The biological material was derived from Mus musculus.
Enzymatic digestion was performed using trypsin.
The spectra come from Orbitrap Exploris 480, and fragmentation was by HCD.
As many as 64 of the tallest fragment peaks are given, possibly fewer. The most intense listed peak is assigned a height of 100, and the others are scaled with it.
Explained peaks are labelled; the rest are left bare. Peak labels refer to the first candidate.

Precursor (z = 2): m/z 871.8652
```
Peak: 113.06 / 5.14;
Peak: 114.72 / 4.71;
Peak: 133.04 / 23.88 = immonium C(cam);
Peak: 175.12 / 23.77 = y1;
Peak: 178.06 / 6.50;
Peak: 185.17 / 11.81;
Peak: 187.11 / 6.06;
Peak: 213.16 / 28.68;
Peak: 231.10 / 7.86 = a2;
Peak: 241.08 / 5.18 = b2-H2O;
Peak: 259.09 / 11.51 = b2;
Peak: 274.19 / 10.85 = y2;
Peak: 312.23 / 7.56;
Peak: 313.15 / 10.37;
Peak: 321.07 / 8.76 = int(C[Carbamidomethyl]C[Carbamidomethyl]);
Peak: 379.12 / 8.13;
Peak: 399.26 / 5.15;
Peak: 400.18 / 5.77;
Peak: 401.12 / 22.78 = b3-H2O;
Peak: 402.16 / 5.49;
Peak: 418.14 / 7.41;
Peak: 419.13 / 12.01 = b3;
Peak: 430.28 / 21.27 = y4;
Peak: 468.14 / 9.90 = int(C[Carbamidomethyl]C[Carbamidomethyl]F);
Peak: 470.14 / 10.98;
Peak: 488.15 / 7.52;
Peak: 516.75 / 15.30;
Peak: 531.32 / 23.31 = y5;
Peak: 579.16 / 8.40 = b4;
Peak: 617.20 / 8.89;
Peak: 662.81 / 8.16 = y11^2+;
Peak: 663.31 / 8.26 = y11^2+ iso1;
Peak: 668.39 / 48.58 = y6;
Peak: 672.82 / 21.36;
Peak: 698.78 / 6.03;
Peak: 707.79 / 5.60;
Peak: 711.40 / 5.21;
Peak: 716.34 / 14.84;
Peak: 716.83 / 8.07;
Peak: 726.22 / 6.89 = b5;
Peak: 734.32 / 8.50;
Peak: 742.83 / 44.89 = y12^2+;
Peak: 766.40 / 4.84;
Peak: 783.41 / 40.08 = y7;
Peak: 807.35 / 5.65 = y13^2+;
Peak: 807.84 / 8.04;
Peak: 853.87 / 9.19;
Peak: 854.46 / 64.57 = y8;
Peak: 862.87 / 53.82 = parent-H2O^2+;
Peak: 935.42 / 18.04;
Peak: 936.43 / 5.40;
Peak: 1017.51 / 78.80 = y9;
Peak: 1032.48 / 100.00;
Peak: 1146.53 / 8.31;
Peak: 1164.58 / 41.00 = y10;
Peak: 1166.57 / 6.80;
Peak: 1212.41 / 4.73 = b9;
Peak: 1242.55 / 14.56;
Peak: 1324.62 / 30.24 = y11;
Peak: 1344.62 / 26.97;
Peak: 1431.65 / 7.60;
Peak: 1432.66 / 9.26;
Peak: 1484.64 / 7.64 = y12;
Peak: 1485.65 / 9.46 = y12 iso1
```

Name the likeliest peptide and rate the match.
EEC[Carbamidomethyl]C[Carbamidomethyl]FYADHTGVVR
Certainty: confident
Probable co-eluting peptide: VLVSPTNPPGATSSC[Carbamidomethyl]QK, 2+, precursor 871.94. Ions: b2 213.16, b3 312.23, b4 399.26, b7 711.40, y10 1032.48, y11 1146.53, y13 1344.62, y14 1431.65